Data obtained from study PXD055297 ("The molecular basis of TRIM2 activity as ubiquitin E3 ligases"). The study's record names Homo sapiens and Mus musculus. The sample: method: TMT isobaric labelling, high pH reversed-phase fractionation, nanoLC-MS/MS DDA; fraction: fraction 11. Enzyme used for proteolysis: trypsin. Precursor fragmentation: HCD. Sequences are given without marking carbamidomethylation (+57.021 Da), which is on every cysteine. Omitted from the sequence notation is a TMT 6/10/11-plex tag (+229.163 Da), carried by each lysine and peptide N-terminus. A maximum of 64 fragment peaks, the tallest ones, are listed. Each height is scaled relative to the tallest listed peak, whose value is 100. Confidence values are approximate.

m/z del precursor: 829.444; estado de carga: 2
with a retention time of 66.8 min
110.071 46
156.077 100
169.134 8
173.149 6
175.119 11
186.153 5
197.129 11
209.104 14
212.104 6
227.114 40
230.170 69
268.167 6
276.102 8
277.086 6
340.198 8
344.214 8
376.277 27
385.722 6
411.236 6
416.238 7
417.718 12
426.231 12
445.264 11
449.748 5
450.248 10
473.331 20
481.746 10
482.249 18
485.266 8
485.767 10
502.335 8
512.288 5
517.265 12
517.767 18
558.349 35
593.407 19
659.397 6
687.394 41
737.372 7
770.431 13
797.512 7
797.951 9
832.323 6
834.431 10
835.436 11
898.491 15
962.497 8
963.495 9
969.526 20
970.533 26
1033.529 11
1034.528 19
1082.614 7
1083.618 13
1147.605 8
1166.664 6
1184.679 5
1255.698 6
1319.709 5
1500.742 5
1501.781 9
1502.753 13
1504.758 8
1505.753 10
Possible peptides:
- NTIEM[+15.9949]QAITALAH: 99%
Mods: oxidation on M5 | Formula: C68[13C]4H121N18[15N]O23S | Explained intensity: 52% | Backbone bonds with an ion: 12 of 12 | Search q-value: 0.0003 | Precursor neutral mass: 1656.873 Da
Annotation: imm H 110.071; y1 156.077; y2-H2O 209.104; y2 227.114; cleaved tag 230.170; y3 340.198; b1 344.214; y4 411.236; b2 445.264; y5 512.288; b3 558.349; a4 659.397; b4 687.394; b5-CH4SO 770.431; b5 834.431; b6-CH4SO 898.491; b6 962.497; b6 13C 963.495; b7-CH4SO 969.526; b7 1033.529; b8-CH4SO 1082.614